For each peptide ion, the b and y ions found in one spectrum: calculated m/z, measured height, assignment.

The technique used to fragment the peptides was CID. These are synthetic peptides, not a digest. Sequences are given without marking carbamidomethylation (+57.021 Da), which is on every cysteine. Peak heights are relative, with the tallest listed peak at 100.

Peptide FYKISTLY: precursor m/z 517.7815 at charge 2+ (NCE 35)
182.081 / 43 [y1]; 295.165 / 8 [y2];
311.139 / 17 [b2]; 370.703 / 2 [b6++];
396.213 / 5 [y3]; 427.245 / 20 [b7++];
439.234 / 7 [b3]; 483.245 / 5 [y4];
552.318 / 7 [b4]; 596.329 / 9 [y5];
639.350 / 8 [b5]; 724.424 / 60 [y6];
740.398 / 14 [b6]; 853.482 / 100 [b7];
887.487 / 4 [y7]

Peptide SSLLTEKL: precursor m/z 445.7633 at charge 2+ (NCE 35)
132.102 / 13 [y1]; 175.071 / 17 [b2];
245.647 / 7 [y4++]; 260.197 / 12 [y2];
288.155 / 27 [b3]; 302.189 / 3 [y5++];
358.731 / 33 [y6++]; 380.216 / 58 [b7++];
389.239 / 34 [y3]; 401.239 / 47 [b4];
402.247 / 18 [y7++]; 490.287 / 100 [y4];
502.287 / 9 [b5]; 603.371 / 76 [y5];
631.330 / 24 [b6]; 716.455 / 63 [y6];
759.425 / 52 [b7]; 803.487 / 2 [y7]

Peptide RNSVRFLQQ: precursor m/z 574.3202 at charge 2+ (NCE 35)
271.151 / 2 [b2]; 275.135 / 4 [y2];
307.180 / 10 [b5++]; 358.183 / 7 [b3];
380.714 / 7 [b6++]; 388.219 / 2 [y3];
437.256 / 12 [b7++]; 457.252 / 9 [b4];
501.286 / 100 [b8++]; 535.287 / 6 [y4];
613.353 / 4 [b5]; 691.389 / 4 [y5];
790.457 / 6 [y6]; 873.505 / 2 [b7];
877.489 / 12 [y7]; 991.532 / 20 [y8];
1001.564 / 18 [b8]

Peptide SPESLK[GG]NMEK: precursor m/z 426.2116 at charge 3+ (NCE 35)
147.113 / 5 [y1]; 185.092 / 7 [b2];
261.123 / 2 [y4++]; 276.155 / 6 [y2];
314.135 / 5 [b3]; 378.698 / 12 [b6++];
382.192 / 21 [y5++]; 401.167 / 19 [b4];
407.196 / 100 [y3]; 435.719 / 2 [b7++];
438.734 / 4 [y6++]; 482.250 / 12 [y7++];
501.240 / 2 [b8++]; 514.251 / 8 [b5];
521.239 / 25 [y4]; 546.771 / 22 [y8++];
565.761 / 4 [b9++]; 595.298 / 13 [y9++];
756.389 / 1 [b6]; 763.377 / 2 [y5]

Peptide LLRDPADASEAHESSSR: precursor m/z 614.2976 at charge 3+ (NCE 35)
175.119 / 2 [y1]; 192.142 / 2 [b3++];
227.175 / 3 [b2]; 262.151 / 3 [y2];
298.182 / 1 [b5++]; 333.700 / 5 [b6++];
349.183 / 6 [y3]; 351.662 / 37 [y6++];
383.277 / 7 [b3]; 387.180 / 33 [y7++];
391.214 / 6 [b7++]; 426.732 / 12 [b8++];
436.215 / 64 [y4]; 451.702 / 7 [y8++];
470.248 / 11 [b9++]; 495.218 / 16 [y9++];
498.303 / 40 [b4]; 530.736 / 68 [y10++];
534.770 / 12 [b10++]; 565.258 / 100 [y5];
570.288 / 17 [b11++]; 588.250 / 13 [y11++];
595.356 / 9 [b5]; 623.768 / 5 [y12++];
638.818 / 28 [b12++]; 666.393 / 9 [b6];
672.295 / 46 [y13++]; 702.317 / 83 [y6];
703.339 / 68 [b13++]; 729.808 / 5 [y14++];
746.855 / 9 [b14++]; 773.354 / 46 [y7];
781.420 / 99 [b7]; 790.371 / 7 [b15++];
807.859 / 3 [y15++]; 833.887 / 5 [b16++];
852.457 / 23 [b8]; 864.401 / 3 [y16++];
902.396 / 14 [y8]; 939.489 / 10 [b9];
989.428 / 10 [y9]; 1060.465 / 2 [y10];
1068.532 / 23 [b10]; 1139.569 / 31 [b11];
1175.492 / 2 [y11]

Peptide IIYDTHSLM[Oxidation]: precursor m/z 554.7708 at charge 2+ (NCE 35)
166.053 / 2 [y1]; 227.175 / 23 [b2];
366.169 / 1 [y3]; 390.239 / 3 [b3];
441.687 / 35 [y7++]; 498.229 / 5 [y8++];
503.228 / 2 [y4]; 505.266 / 3 [b4];
604.276 / 5 [y5]; 719.303 / 11 [y6];
743.372 / 2 [b6]; 830.404 / 1 [b7];
882.366 / 100 [y7]; 943.488 / 11 [b8];
995.450 / 3 [y8]

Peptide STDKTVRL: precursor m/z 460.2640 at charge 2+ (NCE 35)
189.087 / 8 [b2]; 288.203 / 10 [y2];
304.114 / 3 [b3]; 308.711 / 18 [y5++];
366.224 / 41 [y6++]; 387.271 / 26 [y3];
394.717 / 48 [b7++]; 416.748 / 22 [y7++];
432.209 / 7 [b4]; 488.319 / 100 [y4];
533.257 / 6 [b5]; 616.414 / 32 [y5];
632.325 / 2 [b6]; 731.441 / 32 [y6]

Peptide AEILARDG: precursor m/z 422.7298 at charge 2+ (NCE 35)
191.066 / 18 [y2]; 201.087 / 60 [b2];
314.171 / 63 [b3]; 322.690 / 23 [y6++];
327.700 / 4 [b6++]; 347.167 / 13 [y3];
385.214 / 25 [b7++]; 387.211 / 6 [y7++];
418.204 / 47 [y4]; 498.292 / 10 [b5];
531.289 / 83 [y5]; 644.373 / 100 [y6];
654.393 / 26 [b6]

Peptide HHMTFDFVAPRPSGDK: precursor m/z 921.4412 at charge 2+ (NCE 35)
275.125 / 11 [b2]; 406.193 / 3 [y4];
414.222 / 1 [y8++]; 503.246 / 3 [y5];
507.213 / 2 [b4]; 654.282 / 3 [b5];
659.347 / 1 [y6]; 718.848 / 1 [b12++];
756.400 / 29 [y7]; 769.309 / 30 [b6];
784.382 / 5 [y14++]; 827.437 / 29 [y8];
848.388 / 100 [b15++]; 852.912 / 77 [y15++];
926.505 / 2 [y9]; 1015.445 / 20 [b8];
1073.574 / 40 [y10]; 1086.483 / 20 [b9];
1188.601 / 9 [y11]; 1335.669 / 8 [y12];
1339.636 / 4 [b11]; 1436.717 / 21 [y13];
1567.757 / 42 [y14]; 1704.816 / 2 [y15]